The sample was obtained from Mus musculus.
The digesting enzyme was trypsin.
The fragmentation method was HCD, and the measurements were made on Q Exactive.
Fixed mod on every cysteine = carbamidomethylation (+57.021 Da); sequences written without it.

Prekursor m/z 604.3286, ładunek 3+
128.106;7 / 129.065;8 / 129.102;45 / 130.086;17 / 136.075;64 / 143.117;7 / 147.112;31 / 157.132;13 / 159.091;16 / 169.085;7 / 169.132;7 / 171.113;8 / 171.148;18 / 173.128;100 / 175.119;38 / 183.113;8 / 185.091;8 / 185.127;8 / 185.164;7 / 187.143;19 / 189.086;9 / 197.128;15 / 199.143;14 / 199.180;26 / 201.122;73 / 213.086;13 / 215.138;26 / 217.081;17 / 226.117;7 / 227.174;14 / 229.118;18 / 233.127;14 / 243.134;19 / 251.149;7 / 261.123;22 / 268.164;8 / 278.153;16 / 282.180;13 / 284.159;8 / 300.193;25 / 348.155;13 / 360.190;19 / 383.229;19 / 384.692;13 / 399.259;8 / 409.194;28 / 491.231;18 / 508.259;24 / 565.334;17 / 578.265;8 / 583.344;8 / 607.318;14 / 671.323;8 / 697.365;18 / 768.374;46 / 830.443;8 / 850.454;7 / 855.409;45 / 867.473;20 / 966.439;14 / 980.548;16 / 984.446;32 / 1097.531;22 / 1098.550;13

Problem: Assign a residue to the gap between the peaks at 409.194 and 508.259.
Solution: It works out to 99.065, which fits valine (V) (residue mass 99.068).

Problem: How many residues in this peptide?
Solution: Residues: 16.

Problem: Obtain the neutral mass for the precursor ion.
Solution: From (m/z − 1.00728) × 3 we get 1809.964 Da.

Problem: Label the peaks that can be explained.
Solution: {"147.112": "y1 +K", "278.153": "y2 +M", "409.194": "y3 +M", "508.259": "y4 +V", "671.323": "y5 +Y", "768.374": "y6 +P", "384.692": "y6++", "855.409": "y7 +S", "984.446": "y8 +E", "1097.531": "y9 +L", "201.122": "b2 +TV", "300.193": "b3 +V", "399.259": "b4 +V", "129.102": "y1-H2O", "130.086": "y1-NH3", "261.123": "y2-NH3", "491.231": "y4-NH3", "966.439": "y8-H2O", "183.113": "b2-H2O", "282.180": "b3-H2O", "583.344": "b6-H2O", "173.128": "a2", "171.148": "internal VV-CO", "185.091": "internal SP", "187.143": "internal TI-CO", "189.086": "internal ES-CO", "197.128": "internal TI-H2O", "199.143": "internal VV", "199.180": "internal IL-CO", "215.138": "internal TI", "217.081": "internal ES", "227.174": "internal IL", "243.134": "internal LE", "348.155": "internal SPY", "360.190": "internal PYV", "136.075": "imm Y"}

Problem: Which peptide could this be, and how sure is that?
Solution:
#1 TVVVTTILESPYVMMK - high